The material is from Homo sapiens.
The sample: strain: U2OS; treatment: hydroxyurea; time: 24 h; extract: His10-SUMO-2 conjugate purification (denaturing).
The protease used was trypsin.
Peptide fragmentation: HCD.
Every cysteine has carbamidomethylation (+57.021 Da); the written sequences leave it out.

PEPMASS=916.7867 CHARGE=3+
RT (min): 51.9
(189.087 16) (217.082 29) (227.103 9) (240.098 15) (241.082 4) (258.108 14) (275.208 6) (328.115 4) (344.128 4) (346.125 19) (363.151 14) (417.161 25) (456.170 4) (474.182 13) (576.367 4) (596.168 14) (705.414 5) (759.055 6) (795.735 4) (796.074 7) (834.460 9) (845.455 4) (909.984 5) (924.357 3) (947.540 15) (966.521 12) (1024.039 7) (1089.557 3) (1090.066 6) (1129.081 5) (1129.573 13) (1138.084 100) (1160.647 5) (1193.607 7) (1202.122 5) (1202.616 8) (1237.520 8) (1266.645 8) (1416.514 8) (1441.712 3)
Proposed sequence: SEEQPMDLENRSTANVLEETTVKK
ID confidence: 99%
Modifications: none
Formula: C113H190N32O45S
Error: +3.6 ppm
Matched intensity: 77%
Organism: Homo sapiens
Residues whose order the peaks leave open: S1-E2, N10-A14, N15-V16, T20-V22
Assigned peaks: 275.21 -> y2, 576.37 -> y5, 705.41 -> y6, 834.46 -> y7, 947.54 -> y8, 1160.65 -> y10, 845.46 -> y15++, 909.98 -> y16++, 966.52 -> y17++, 1024.04 -> y18++, 1089.56 -> y19++, 1138.08 -> y20++, 1202.12 -> y21++, 1266.65 -> y22++, 217.08 -> b2, 346.13 -> b3, 474.18 -> b4, 1129.08 -> y20-H2O++, 1129.57 -> y20-NH3++, 1193.61 -> y21-NH3++, 328.12 -> b3-H2O, 456.17 -> b4-H2O, 189.09 -> a2, 240.10 -> EQ-H2O internal, 258.11 -> EQ internal, 344.13 -> PMD internal, 1090.07 -> y19++ isotope, 1202.62 -> y21++ isotope